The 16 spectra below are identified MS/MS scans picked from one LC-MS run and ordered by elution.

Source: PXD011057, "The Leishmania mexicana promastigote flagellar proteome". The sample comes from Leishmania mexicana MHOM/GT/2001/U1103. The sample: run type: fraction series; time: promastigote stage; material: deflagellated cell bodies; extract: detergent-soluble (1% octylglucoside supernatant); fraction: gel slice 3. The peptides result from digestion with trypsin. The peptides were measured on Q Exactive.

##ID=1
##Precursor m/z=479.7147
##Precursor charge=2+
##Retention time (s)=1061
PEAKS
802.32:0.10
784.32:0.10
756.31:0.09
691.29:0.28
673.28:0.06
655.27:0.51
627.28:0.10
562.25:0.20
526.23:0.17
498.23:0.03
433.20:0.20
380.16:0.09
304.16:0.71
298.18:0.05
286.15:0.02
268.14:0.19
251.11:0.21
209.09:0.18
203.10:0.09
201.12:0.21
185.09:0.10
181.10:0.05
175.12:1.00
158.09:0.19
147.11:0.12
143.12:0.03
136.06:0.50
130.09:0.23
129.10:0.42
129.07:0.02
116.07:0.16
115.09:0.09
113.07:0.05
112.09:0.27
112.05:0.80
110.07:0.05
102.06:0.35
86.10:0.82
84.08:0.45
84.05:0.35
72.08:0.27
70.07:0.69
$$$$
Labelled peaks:
mz,ion
175.12,y1 +R
304.16,y2 +E
433.20,y3 +E
562.25,y4 +E
691.29,y5 +E
268.14,b2 +[-17.0265]-QR
526.23,b4 +EE
655.27,b5 +E
784.32,b6 +E
158.09,y1-NH3
286.15,y2-H2O
673.28,y5-H2O
251.11,b2-NH3
380.16,b3-NH3
84.05,a1
498.23,a4
627.28,a5
756.31,a6
102.06,E immonium
112.09,R-NH3 immonium
Candidate peptides: {"[-17.0265]-QREEEER": "99%"}
Modified residues: cyclisation to pyroglutamate on the N-terminus
Mass error: -0.4 ppm

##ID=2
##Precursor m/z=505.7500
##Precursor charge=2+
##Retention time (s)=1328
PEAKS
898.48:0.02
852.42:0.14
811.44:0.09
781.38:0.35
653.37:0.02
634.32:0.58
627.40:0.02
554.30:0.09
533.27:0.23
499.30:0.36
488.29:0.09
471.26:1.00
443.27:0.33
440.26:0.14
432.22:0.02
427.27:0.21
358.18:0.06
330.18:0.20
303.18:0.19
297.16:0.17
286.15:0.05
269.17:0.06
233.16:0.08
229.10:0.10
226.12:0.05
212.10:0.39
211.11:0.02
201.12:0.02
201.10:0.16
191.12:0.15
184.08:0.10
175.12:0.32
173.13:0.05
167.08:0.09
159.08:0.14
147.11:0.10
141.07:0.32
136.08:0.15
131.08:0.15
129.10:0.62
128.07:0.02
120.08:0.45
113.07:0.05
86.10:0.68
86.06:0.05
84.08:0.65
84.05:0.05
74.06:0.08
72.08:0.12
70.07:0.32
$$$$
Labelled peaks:
mz,ion
175.12,y1 +R
303.18,y2 +Q
432.22,y3 +E
533.27,y4 +T
634.32,y5 +T
781.38,y6 +F
852.42,y7 +A
159.08,b2 +GT
286.15,y2-NH3
141.07,b2-H2O
212.10,b3-H2O
131.08,a2
74.06,T immonium
84.05,E-H2O immonium
120.08,F immonium
Candidate peptides: {"GTAFTTEQR": "99%"}
Modified residues: none
Mass error: +2.5 ppm

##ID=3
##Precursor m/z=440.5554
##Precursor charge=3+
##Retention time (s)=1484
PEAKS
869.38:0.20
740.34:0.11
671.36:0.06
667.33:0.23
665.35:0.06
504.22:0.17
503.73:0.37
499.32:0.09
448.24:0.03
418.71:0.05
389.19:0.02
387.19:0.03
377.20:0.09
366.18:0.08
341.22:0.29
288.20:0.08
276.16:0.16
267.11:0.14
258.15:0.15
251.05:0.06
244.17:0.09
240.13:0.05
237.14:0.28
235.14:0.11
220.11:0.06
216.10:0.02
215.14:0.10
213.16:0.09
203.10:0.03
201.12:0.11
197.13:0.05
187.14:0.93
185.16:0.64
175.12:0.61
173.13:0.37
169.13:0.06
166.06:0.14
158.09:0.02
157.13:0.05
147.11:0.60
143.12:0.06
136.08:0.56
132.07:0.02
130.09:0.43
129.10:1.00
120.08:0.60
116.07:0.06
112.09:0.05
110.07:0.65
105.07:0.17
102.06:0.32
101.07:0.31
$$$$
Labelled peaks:
mz,ion
147.11,y1 +K
276.16,y2 +E
377.20,y3 +T
448.24,y4 +A
740.34,y6 +YE
869.38,y7 +E
503.73,y8 2+ +H
215.14,b2 +TL
129.10,y1-H2O
130.09,y1-NH3
258.15,y2-H2O
197.13,b2-H2O
187.14,a2
366.18,internal VHE
102.06,E immonium
110.07,H immonium
136.08,Y immonium
Candidate peptides: {"TLVHEYEATEK": "99%"}
Modified residues: none
Mass error: +2.9 ppm

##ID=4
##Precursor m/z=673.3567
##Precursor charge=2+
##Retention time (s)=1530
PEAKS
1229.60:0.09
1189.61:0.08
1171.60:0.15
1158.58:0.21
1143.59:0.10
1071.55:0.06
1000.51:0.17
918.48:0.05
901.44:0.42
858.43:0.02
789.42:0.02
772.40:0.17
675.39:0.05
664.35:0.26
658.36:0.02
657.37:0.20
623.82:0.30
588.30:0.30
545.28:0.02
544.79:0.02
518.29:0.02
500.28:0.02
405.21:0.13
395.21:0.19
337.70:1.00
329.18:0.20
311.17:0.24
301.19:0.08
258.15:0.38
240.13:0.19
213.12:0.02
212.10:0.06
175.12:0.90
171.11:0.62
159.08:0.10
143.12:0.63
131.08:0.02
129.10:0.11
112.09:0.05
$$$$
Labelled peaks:
mz,ion
175.12,y1 +R
405.21,y3 +TE
789.42,y6 +DLR
395.21,y6 2+
544.79,y9 2+ +AVE
588.30,y10 2+ +S
623.82,y11 2+ +A
171.11,b2 +VA
258.15,b3 +S
329.18,b4 +A
1171.60,b11
657.37,y5-NH3
772.40,y6-NH3
901.44,y7-NH3
1000.51,y8-NH3
1071.55,y9-NH3
1158.58,y10-NH3
240.13,b3-H2O
311.17,b4-H2O
143.12,a2
301.19,a4
664.35,prec-H2O 2+
131.08,internal AS-CO
159.08,internal AS
500.28,internal LRTE
112.09,R-NH3 immonium
Candidate peptides: {"VASAVEDLRTER": "99%"}
Modified residues: none
Mass error: -0.7 ppm

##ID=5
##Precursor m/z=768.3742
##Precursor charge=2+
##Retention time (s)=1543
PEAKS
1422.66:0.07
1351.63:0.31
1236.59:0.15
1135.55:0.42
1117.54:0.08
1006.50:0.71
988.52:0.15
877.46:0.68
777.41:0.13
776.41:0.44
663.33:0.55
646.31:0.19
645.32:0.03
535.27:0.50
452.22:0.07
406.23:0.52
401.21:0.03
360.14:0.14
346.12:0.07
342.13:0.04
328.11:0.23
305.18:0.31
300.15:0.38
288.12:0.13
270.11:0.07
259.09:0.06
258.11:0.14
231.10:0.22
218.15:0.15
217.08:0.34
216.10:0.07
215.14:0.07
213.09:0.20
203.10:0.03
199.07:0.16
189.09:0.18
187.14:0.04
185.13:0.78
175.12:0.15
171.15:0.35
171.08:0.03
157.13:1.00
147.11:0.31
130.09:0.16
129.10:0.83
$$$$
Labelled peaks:
mz,ion
147.11,y1 +K
218.15,y2 +A
305.18,y3 +S
406.23,y4 +T
535.27,y5 +E
663.33,y6 +Q
776.41,y7 +L
877.46,y8 +T
1006.50,y9 +E
1135.55,y10 +E
1236.59,y11 +T
1351.63,y12 +D
1422.66,y13 +A
185.13,b2 +LA
300.15,b3 +D
401.21,b4 +T
129.10,y1-H2O
130.09,y1-NH3
645.32,y6-H2O
646.31,y6-NH3
1117.54,y10-H2O
157.13,a2
171.08,internal TS-H2O
187.14,internal TL-CO
189.09,internal TS
199.07,internal DT-H2O
203.10,internal TE-CO
213.09,internal TE-H2O
215.14,internal TL
217.08,internal DT
231.10,internal TE
258.11,internal QE
259.09,internal EE
270.11,internal ADT-H2O
288.12,internal ADT
342.13,internal TEE-H2O
360.14,internal TEE
Candidate peptides: {"LADTEETLQETSAK": "99%"}
Modified residues: none
Mass error: -1.6 ppm

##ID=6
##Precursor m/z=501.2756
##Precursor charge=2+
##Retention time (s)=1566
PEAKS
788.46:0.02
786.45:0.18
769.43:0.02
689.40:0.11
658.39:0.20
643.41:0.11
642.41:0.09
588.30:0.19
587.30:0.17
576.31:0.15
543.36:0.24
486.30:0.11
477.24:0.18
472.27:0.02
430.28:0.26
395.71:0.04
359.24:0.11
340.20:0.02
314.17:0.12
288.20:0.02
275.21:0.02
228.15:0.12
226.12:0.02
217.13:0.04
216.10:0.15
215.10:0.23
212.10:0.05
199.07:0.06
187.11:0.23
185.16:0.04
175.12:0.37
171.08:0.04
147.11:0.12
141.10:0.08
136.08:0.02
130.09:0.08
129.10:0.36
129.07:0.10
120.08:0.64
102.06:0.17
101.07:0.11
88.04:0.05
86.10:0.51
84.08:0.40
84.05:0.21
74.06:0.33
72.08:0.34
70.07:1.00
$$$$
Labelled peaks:
mz,ion
175.12,y1 +R
288.20,y2 +L
359.24,y3 +A
430.28,y4 +A
543.36,y5 +L
658.39,y6 +D
786.45,y7 +Q
216.10,b2 +TN
769.43,y7-NH3
199.07,b2-NH3
74.06,a1
84.05,Q-NH3 immonium
86.10,L/I immonium
88.04,D immonium
101.07,Q immonium
Candidate peptides: {"TNQDLAALR": "90%"}
Modified residues: none
Mass error: +6.5 ppm

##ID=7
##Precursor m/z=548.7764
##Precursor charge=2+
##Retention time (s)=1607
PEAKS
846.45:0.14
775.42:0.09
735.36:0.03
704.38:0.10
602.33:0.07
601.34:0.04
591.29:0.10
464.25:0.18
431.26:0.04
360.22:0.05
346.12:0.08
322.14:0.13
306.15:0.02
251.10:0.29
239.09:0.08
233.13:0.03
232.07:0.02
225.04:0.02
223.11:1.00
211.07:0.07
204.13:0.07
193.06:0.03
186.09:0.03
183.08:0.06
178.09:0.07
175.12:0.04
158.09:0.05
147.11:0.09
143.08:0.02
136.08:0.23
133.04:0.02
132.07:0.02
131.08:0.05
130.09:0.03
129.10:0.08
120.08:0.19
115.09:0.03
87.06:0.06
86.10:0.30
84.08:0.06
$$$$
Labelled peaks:
mz,ion
147.11,y1 +K
360.22,y3 +NV
431.26,y4 +A
591.29,y5 +C[+57.0215]
704.38,y6 +L
775.42,y7 +A
846.45,y8 +A
251.10,b2 +SY
322.14,b3 +A
129.10,y1-H2O
130.09,y1-NH3
223.11,a2
115.09,internal AA-CO
143.08,internal AA
158.09,internal AN-CO
186.09,internal AN
232.07,internal C[+57.0215]A
306.15,internal YAA
346.12,internal C[+57.0215]AN
84.08,K-NH3 immonium
86.10,L/I immonium
87.06,N immonium
133.04,C(cam) immonium
136.08,Y immonium
Candidate peptides: {"SYAALC[+57.0215]ANVK": "99%"}
Modified residues: carbamidomethylation on C6
Mass error: -0.0 ppm

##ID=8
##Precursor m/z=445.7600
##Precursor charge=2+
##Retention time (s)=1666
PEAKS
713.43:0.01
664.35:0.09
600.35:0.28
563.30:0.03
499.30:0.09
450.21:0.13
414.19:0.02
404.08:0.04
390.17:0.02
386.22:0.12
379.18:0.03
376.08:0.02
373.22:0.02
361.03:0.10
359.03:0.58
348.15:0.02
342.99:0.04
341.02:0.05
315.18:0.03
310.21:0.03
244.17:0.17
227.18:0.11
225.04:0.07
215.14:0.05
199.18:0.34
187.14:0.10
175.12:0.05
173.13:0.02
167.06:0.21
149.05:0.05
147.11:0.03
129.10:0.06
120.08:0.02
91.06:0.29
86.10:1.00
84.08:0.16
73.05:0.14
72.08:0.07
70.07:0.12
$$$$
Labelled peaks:
mz,ion
175.12,y1 +R
379.18,y3 +GM[+15.9949]
450.21,y4 +A
563.30,y5 +L
664.35,y6 +T
227.18,b2 +LL
315.18,y3-CH4SO
386.22,y4-CH4SO
499.30,y5-CH4SO
600.35,y6-CH4SO
713.43,y7-CH4SO
310.21,b3-H2O
199.18,a2
86.10,L/I immonium
Candidate peptides: {"LLTLAGM[+15.9949]R": "99%"}
Modified residues: oxidation on M7
Mass error: -0.1 ppm

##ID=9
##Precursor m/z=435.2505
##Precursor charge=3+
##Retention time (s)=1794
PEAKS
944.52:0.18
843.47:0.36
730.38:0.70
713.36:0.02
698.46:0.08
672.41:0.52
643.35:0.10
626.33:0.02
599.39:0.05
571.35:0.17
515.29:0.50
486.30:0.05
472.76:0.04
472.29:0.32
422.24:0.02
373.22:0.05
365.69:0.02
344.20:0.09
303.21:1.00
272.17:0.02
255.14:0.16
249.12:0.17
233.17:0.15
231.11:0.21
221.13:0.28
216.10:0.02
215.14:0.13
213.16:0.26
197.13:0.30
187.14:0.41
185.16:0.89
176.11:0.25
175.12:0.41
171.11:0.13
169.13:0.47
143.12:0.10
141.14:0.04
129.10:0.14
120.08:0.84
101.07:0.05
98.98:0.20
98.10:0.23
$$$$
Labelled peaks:
mz,ion
175.12,y1 +R
303.21,y2 +K
515.29,y4 +PD
643.35,y5 +Q
730.38,y6 +S
365.69,y6 2+
843.47,y7 +L
422.24,y7 2+
944.52,y8 +T
472.76,y8 2+
213.16,b2 +VL
626.33,y5-NH3
713.36,y6-NH3
185.16,a2
187.14,internal TL-CO
197.13,internal TL-H2O
215.14,internal TL
216.10,internal SQ
221.13,internal FT-CO
231.11,internal FT-H2O
249.12,internal FT
101.07,Q immonium
120.08,F immonium
Candidate peptides: {"VLFTLSQPDKR": "99%"}
Modified residues: none
Mass error: +0.1 ppm

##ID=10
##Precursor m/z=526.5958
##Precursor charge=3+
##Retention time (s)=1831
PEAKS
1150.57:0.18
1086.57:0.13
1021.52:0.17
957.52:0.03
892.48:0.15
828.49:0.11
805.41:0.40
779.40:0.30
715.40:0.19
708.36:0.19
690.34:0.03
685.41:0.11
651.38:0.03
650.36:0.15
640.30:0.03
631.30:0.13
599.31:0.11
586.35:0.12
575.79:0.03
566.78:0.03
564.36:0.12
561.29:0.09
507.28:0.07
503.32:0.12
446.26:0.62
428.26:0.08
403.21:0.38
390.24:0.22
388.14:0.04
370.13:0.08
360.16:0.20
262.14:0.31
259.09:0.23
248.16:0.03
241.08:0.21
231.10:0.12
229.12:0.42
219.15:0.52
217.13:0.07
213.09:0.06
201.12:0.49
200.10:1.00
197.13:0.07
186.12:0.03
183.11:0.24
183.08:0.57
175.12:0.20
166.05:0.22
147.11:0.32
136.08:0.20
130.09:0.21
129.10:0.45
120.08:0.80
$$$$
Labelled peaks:
mz,ion
147.11,y1 +K
262.14,y2 +D
390.24,y3 +K
503.32,y4 +L
650.36,y5 +M[+15.9949]
779.40,y6 +E
892.48,y7 +L
1021.52,y8 +E
1150.57,y9 +E
575.79,y9 2+
640.30,y10 2+ +E
200.10,b2 +AQ
129.10,y1-H2O
130.09,y1-NH3
586.35,y5-CH4SO
715.40,y6-CH4SO
828.49,y7-CH4SO
957.52,y8-CH4SO
1086.57,y9-CH4SO
566.78,y9-H2O 2+
631.30,y10-H2O 2+
183.08,b2-NH3
370.13,internal EEE-H2O
388.14,internal EEE
Candidate peptides: {"AQVEEELEM[+15.9949]LKDK": "99%"}
Modified residues: oxidation on M9
Mass error: +0.1 ppm

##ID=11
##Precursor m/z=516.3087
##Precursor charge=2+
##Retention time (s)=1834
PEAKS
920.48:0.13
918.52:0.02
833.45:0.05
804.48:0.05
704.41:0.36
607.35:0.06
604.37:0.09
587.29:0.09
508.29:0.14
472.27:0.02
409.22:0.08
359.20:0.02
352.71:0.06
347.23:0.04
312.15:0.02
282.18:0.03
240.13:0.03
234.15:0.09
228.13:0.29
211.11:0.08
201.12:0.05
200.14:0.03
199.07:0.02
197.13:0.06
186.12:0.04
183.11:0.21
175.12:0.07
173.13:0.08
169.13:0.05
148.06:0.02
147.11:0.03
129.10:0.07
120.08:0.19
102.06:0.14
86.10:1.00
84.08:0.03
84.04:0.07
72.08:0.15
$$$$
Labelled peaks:
mz,ion
147.11,y1 +K
234.15,y2 +S
347.23,y3 +L
604.37,y6 +GSL
804.48,y8 +VT
918.52,y9 +N
228.13,b2 +LN
129.10,y1-H2O
211.11,b2-NH3
200.14,a2
72.08,V immonium
84.08,K-NH3 immonium
86.10,L/I immonium
Candidate peptides: {"LNVTGSLLSK": "99%"}
Modified residues: none
Mass error: +0.6 ppm
Looks chimeric with: ISEPVVSFR (2+, m/z 517.29): y1 175.12, b2 201.12, y3 409.22, y4 508.29, y5 607.35, y6 704.41, y7 833.45, y8 920.48

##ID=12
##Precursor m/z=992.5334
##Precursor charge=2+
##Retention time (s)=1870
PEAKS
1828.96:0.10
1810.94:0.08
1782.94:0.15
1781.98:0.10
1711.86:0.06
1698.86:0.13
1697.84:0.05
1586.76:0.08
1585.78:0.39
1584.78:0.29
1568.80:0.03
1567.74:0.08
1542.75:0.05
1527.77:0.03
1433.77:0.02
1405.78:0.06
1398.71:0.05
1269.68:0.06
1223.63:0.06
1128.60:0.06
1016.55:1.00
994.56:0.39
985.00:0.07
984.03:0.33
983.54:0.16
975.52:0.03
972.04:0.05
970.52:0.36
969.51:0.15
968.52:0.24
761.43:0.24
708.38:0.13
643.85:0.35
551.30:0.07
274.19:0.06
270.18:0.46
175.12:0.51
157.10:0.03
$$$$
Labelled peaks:
mz,ion
175.12,y1 +R
274.19,y2 +V
551.30,y4 +YN
761.43,y6 +PI
1016.55,y9 +PGT
643.85,y11 2+ +NR
708.38,y12 2+ +E
157.10,b2 +GV
270.18,b3 +I
968.52,b9
1223.63,b12 +PGT
1433.77,b14 +PI
1269.68,y11-NH3
1398.71,y12-NH3
1527.77,y13-NH3
1584.78,y14-NH3
1697.84,y15-NH3
1810.94,y16-NH3
1405.78,a14
983.54,prec-H2O 2+
984.03,prec-NH3 2+
1585.78,y14-NH3 isotope
Candidate peptides: {"GVIIGEENRPGTPIYNVR": "99%"}
Modified residues: none
Mass error: -0.8 ppm

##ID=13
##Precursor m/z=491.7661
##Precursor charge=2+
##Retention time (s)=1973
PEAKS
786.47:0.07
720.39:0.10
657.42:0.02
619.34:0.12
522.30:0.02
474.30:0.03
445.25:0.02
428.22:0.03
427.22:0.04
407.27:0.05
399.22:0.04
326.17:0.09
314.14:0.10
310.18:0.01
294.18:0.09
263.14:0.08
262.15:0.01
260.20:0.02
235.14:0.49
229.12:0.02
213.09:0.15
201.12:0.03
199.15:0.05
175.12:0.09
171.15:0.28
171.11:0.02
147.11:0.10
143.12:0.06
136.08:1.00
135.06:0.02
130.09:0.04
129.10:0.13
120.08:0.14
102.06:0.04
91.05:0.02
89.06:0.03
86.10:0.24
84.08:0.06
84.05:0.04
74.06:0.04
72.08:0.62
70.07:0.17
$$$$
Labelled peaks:
mz,ion
147.11,y1 +K
294.18,y2 +F
407.27,y3 +L
522.30,y4 +D
619.34,y5 +P
310.18,y5 2+
720.39,y6 +T
263.14,b2 +YV
129.10,y1-H2O
130.09,y1-NH3
235.14,a2
201.12,internal VT
213.09,internal PD
229.12,internal DL
314.14,internal TPD
326.17,internal PDL
427.22,internal TPDL
70.07,P immonium
72.08,V immonium
74.06,T immonium
84.08,K-NH3 immonium
86.10,L/I immonium
120.08,F immonium
136.08,Y immonium
Candidate peptides: {"YVTPDLFK": "99%"}
Modified residues: none
Mass error: +0.5 ppm

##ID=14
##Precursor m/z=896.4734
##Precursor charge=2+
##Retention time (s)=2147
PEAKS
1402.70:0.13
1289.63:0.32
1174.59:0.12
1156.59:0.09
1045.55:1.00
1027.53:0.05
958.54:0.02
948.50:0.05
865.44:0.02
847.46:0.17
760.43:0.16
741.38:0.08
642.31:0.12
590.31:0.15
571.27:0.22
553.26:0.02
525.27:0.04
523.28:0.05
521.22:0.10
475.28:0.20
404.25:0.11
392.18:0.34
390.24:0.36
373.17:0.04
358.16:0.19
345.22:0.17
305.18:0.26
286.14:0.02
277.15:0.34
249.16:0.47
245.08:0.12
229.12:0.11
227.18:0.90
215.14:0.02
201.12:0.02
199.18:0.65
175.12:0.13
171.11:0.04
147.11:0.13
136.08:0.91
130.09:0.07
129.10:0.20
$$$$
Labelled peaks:
mz,ion
147.11,y1 +K
305.18,y3 +SA
404.25,y4 +V
475.28,y5 +A
590.31,y6 +D
760.43,y8 +GL
847.46,y9 +S
948.50,y10 +T
1045.55,y11 +P
523.28,y11 2+
1174.59,y12 +E
1289.63,y13 +D
1402.70,y14 +L
227.18,b2 +IL
390.24,b3 +Y
129.10,y1-H2O
130.09,y1-NH3
201.12,y2-NH3
1027.53,y11-H2O
1156.59,y12-H2O
199.18,a2
171.11,internal GL
229.12,internal LD
245.08,internal DE
249.16,internal LY-CO
277.15,internal LY
286.14,internal PTS
358.16,internal LDE
373.17,internal SGLD
392.18,internal YLD
521.22,internal YLDE
571.27,internal PTSGLD
136.08,Y immonium
Candidate peptides: {"ILYLDEPTSGLDAVSAK": "99%"}
Modified residues: none
Mass error: +1.1 ppm

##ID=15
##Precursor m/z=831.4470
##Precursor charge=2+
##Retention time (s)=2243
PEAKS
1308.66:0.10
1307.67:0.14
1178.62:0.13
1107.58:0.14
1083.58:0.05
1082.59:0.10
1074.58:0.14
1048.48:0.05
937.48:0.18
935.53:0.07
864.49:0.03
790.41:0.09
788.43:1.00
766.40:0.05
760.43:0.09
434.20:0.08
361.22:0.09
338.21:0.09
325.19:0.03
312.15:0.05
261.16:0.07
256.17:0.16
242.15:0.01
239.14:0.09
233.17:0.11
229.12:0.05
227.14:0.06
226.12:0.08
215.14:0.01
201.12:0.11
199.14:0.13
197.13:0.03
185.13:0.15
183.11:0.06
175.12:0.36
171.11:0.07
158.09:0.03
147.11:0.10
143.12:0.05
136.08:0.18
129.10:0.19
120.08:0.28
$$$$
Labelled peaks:
mz,ion
175.12,y1 +R
361.22,y3 +SV
790.41,y7
937.48,y8 +F
1107.58,y10 +GL
1178.62,y11 +A
1307.67,y12 +E
185.13,b2 +LA
256.17,b3 +A
158.09,y1-NH3
766.40,y15-NH3 2+
242.15,internal AAV
120.08,F immonium
Candidate peptides: {"LAAVEAGLFNTVDSVR": "99%"}
Modified residues: none
Mass error: +0.6 ppm

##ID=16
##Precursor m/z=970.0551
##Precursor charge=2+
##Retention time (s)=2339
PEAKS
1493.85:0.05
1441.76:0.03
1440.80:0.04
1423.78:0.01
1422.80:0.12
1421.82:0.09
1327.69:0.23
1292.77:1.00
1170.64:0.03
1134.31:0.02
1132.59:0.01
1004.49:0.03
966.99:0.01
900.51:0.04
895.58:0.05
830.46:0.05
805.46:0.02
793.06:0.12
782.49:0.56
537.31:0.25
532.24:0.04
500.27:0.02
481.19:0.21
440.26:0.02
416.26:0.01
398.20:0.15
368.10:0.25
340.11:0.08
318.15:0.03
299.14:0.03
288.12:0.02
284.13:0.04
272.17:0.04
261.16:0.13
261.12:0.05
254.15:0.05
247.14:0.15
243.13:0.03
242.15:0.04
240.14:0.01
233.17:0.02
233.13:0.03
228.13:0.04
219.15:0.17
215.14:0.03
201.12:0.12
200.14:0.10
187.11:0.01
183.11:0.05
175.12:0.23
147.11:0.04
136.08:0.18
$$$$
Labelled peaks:
mz,ion
175.12,y1 +R
416.26,y3 +LQ
782.49,y7
895.58,y8 +I
1292.77,y12
1421.82,y13 +E
247.14,b2 +VF
219.15,a2
183.11,internal LS-H2O
201.12,internal LS
233.17,internal FL-CO
242.15,internal LQ
261.16,internal FL
288.12,internal SAE
299.14,internal PSN
398.20,internal PSNV
Candidate peptides: {"VFLSAEPSNVIPIGVLQR": "90%"}
Modified residues: none
Mass error: +0.9 ppm